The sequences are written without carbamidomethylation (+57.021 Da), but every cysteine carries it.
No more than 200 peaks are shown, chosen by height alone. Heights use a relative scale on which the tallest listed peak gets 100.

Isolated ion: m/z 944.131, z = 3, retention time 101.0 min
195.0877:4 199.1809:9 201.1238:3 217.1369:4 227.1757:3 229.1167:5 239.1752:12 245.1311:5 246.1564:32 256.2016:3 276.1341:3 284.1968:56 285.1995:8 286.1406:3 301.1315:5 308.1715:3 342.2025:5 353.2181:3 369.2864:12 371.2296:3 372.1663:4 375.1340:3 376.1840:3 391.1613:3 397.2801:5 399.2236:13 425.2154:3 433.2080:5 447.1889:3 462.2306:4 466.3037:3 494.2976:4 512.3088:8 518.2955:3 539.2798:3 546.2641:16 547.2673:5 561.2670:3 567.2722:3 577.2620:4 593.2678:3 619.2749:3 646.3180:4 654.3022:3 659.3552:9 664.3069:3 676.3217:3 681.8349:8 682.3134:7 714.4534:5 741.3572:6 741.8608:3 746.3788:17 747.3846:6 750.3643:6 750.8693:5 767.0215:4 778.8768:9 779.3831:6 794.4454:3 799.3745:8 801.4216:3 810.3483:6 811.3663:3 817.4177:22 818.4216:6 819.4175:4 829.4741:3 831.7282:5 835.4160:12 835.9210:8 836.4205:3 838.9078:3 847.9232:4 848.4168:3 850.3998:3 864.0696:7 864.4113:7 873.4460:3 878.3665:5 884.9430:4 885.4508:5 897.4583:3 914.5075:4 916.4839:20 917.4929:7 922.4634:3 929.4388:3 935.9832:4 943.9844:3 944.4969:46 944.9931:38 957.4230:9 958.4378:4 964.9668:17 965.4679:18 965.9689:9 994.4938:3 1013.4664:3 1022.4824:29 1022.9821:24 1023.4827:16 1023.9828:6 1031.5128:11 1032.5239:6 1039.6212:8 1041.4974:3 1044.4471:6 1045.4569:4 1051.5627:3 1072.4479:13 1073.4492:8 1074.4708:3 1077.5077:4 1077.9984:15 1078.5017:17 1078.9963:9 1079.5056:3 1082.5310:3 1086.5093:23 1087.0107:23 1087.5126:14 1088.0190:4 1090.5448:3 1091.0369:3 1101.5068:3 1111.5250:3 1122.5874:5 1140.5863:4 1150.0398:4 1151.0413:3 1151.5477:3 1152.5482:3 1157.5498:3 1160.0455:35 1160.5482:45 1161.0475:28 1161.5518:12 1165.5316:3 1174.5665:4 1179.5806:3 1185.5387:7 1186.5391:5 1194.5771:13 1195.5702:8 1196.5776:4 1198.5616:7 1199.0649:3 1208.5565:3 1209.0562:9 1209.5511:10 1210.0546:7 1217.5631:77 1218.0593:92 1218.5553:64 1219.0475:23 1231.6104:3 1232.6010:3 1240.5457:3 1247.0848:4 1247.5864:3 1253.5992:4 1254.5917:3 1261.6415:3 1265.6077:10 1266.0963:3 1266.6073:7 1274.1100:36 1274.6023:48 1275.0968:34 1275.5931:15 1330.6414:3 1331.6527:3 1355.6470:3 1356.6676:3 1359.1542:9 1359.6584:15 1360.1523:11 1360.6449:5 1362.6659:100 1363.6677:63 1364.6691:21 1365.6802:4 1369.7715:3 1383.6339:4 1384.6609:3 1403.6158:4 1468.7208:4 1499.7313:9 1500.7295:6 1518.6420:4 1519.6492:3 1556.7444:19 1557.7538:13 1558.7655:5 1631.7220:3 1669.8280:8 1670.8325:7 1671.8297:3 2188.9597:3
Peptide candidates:
* IGILDFQDCVLGHPAYDVASLGQDAR | 99%
Modified residues: only the fixed ones; Calculated monoisotopic mass: 2829.3756 Da; Intensity explained: 70%; Backbone bonds with an ion: 19 of 25; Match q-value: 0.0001
Assignments:
- GH internal, 195.0877
- IL-CO internal, 199.1809
- SL internal, 201.1238
- IL internal, 227.1757
- LD internal, 229.1167
- y2, 246.1564
- a3, 256.2016
- FQ internal, 276.1341
- b3, 284.1968
- b3 M+1, 285.1995
- DVA internal, 286.1406
- LGH internal, 308.1715
- ILD internal, 342.2025
- a4, 369.2864
- VASL internal, 371.2296
- DCV internal, 375.1340
- LDF internal, 376.1840
- DFQ internal, 391.1613
- b4, 397.2801
- GILD internal, 399.2236
- PAYD internal, 447.1889
- b5-H2O, 494.2976
- b5, 512.3088
- y5, 546.2641
- y5 M+1, 547.2673
- y13²⁺, 681.8349
- y14-H2O²⁺, 741.3572
- y14-H2O²⁺ M+1, 741.8608
- y7, 746.3788
- y7 M+1, 747.3846
- y14²⁺, 750.3643
- y14²⁺ M+1, 750.8693
- y15²⁺, 778.8768
- y15²⁺ M+1, 779.3831
- y8, 817.4177
- y8 M+1, 818.4216
- y8 M+2, 819.4175
- y16²⁺, 835.4160
- y16²⁺ M+1, 835.9210
- y16²⁺ M+2, 836.4205
- y9, 916.4839
- y9 M+1, 917.4929
- y18²⁺, 964.9668
- y18²⁺ M+1, 965.4679
- y18²⁺ M+2, 965.9689
- y19-H2O²⁺, 1013.4664
- y19²⁺, 1022.4824
- y19²⁺ M+1, 1022.9821
- y19²⁺ M+2, 1023.4827
- y19²⁺ M+3, 1023.9828
- y10, 1031.5128
- y10 M+1, 1032.5239
- y21²⁺, 1160.0455
- y21²⁺ M+1, 1160.5482
- y21²⁺ M+2, 1161.0475
- y21²⁺ M+3, 1161.5518
- y11, 1194.5771
- y11 M+1, 1195.5702
- y11 M+2, 1196.5776
- y22-H2O²⁺, 1208.5565
- y22-NH3²⁺, 1209.0562
- y22-NH3²⁺ M+1, 1209.5511
- y22-NH3²⁺ M+2, 1210.0546
- y22²⁺, 1217.5631
- y22²⁺ M+1, 1218.0593
- y22²⁺ M+2, 1218.5553
- y22²⁺ M+3, 1219.0475
- y12, 1265.6077
- y12 M+1, 1266.6073
- y23²⁺, 1274.1100
- y23²⁺ M+1, 1274.6023
- y23²⁺ M+2, 1275.0968
- y23²⁺ M+3, 1275.5931
- y24²⁺, 1330.6414
- y25²⁺, 1359.1542
- y25²⁺ M+1, 1359.6584
- y25²⁺ M+2, 1360.1523
- y25²⁺ M+3, 1360.6449
- y13, 1362.6659
- y13 M+1, 1363.6677
- y13 M+2, 1364.6691
- y13 M+3, 1365.6802
- b13, 1468.7208
- y14, 1499.7313
- y14 M+1, 1500.7295
- y15, 1556.7444
- y15 M+1, 1557.7538
- y15 M+2, 1558.7655
- y16, 1669.8280
- y16 M+1, 1670.8325
- y16 M+2, 1671.8297

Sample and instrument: Origin (species): Methylocystis hydrogenophila. Recorded for this sample: strain: SC2; material: cells. Enzymatic digestion was performed using trypsin. Spectra from Q Exactive.